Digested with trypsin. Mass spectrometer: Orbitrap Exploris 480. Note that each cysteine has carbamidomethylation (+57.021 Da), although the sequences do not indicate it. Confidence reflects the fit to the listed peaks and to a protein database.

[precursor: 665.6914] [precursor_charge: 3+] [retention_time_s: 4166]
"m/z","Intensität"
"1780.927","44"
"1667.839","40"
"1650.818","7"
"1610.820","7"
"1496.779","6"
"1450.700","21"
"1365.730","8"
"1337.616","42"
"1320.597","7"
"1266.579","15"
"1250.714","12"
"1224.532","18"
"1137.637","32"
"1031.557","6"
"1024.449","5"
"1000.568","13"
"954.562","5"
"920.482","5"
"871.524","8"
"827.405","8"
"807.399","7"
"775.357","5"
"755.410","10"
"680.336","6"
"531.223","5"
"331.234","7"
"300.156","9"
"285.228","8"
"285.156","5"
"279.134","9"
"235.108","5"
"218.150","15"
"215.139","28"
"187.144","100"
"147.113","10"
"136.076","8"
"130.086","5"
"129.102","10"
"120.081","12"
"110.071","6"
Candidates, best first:
1) TIIGNMDIHENLEALIAK | 75%
2) TIIGNMDIHENLEALLAK | 20%
The I/L forms fit the peaks equally well.
Neutral mass: 1994.052 Da
Interpreted peaks, assuming the first:
187.144 a2
1780.927 y16
1667.839 y15
1137.637 y10
215.139 b2
218.150 y2
1000.568 y9
1250.714 y11
129.102 y1-H2O
147.113 y1
1365.730 y12
871.524 y8
1650.818 y15-NH3
331.234 y3
1610.820 y14
1496.779 y13
110.071 H immonium
130.086 y1-NH3
285.156 int IGN